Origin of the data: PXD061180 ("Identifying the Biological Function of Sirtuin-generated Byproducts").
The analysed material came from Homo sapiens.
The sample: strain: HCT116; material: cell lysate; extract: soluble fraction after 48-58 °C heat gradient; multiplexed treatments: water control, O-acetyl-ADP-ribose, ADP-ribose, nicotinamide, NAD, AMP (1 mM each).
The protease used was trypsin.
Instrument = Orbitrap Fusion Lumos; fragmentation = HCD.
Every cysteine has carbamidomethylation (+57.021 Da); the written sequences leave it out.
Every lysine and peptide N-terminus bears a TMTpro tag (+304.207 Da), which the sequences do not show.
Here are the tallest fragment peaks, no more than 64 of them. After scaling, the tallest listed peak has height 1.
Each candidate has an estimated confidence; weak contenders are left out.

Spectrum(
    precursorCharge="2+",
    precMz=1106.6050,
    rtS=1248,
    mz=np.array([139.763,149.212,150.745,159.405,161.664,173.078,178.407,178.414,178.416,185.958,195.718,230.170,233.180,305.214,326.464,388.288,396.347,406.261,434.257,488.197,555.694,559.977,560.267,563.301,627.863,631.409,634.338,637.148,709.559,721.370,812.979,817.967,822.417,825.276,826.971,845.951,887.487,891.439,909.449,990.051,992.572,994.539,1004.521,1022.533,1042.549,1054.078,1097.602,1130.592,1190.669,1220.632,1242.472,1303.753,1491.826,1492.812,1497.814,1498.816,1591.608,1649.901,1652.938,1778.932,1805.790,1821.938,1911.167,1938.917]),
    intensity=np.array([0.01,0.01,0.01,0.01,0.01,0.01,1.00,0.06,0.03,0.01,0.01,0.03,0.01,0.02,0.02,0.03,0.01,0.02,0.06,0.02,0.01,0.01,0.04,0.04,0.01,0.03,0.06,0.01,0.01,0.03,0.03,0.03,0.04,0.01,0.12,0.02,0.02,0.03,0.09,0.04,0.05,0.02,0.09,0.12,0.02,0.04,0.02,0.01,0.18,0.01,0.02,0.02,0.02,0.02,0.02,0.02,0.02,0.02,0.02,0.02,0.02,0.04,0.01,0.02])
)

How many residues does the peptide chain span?
The peptide is 16 residues long.

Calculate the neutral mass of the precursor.
The calculation (m/z − 1.00728) × 2 returns 2211.195 Da.

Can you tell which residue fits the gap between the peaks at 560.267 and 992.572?
The two peaks differ by 432.305; this matches lysine (K) with a TMTpro tag, residue mass 432.302.

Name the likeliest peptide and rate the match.
EEASTSLPTKPTQGAS
Confidence: high, 99%
Lower-ranked matches: nothing close

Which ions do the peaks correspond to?
cleaved tag = 305.214, a1+ = 406.261, b1+ = 434.257, y6+ = 560.267, b2+ = 563.301, int PTK = 631.409, b3+ = 634.338, b4+ = 721.370, b10-H2O++ = 817.967, b5+ = 822.417, b10++ = 826.971, b6-H2O+ = 891.439, b6+ = 909.449, b13++ = 990.051, y7+ = 992.572, a7+ = 994.539, b7-H2O+ = 1004.521, b7+ = 1022.533, b15++ = 1054.078, precursor-H2O++ = 1097.602, y9+ = 1190.669, b9+ = 1220.632, y10+ = 1303.753, y12+ = 1491.826, y14+ = 1649.901, b10+ = 1652.938, y15+ = 1778.932

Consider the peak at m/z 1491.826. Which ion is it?
The ion y12+ gives the peak at m/z 1491.826; it corresponds to the last 12 residues (TSLPTKPTQGAS), charge 1+.

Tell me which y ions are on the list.
y6, y7, y9, y10, y12, y14 and y15.

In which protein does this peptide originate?
Putative lipid scramblase CLPTM1 (CLPTM1, O96005), residues 635 to 650.